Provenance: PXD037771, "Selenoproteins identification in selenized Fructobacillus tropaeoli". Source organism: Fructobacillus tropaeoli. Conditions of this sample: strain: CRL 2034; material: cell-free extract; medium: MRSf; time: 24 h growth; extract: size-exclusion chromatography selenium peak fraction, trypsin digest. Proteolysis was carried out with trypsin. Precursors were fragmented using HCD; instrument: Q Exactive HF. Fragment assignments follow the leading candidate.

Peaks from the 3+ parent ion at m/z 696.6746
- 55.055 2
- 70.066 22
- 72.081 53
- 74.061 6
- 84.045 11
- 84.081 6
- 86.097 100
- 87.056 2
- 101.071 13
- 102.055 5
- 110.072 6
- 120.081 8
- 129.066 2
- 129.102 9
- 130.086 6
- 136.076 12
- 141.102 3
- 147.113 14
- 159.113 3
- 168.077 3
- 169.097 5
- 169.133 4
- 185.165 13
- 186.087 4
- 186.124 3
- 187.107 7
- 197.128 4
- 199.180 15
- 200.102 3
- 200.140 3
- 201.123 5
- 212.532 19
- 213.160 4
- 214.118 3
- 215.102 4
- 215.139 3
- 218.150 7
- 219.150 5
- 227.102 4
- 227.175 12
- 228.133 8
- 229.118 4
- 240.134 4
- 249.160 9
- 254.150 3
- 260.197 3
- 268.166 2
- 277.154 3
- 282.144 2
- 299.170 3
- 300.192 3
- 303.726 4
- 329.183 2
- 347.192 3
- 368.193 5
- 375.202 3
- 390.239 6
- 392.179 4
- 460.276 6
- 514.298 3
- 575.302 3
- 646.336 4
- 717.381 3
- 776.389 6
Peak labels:
* 86.097 = Imm-L/I
* 72.081 = Imm-V
* 147.113 = y1
* 185.165 = internal LV-CO
* 101.071 = a1
* 84.045 = Imm-E-H2O
* 129.102 = y1-H2O
* 218.150 = y2
* 84.081 = Imm-K-NH3
* 130.086 = y1-NH3
* 110.072 = Imm-H
* 74.061 = y1²⁺
* 460.276 = y4
* 102.055 = Imm-E
* 201.123 = y2-NH3
* 368.193 = b4-H2O
* 213.160 = internal LV
* 646.336 = y6
* 197.128 = internal TL-H2O
* 229.118 = internal VE
* 186.087 = b2
* 717.381 = y7
* 299.170 = b3
* 200.140 = y2-H2O
* 347.192 = y3
* 168.077 = b2-H2O
* 215.139 = internal TL
* 575.302 = y5
* 282.144 = b3-NH3
* 329.183 = y3-H2O
Assignment: QGISMHM[+15.9949]QTLVEAADLEAK (0.70) or QGISM[+15.9949]HMQTLVEAADLEAK (0.30)
The site of the modification is ambiguous.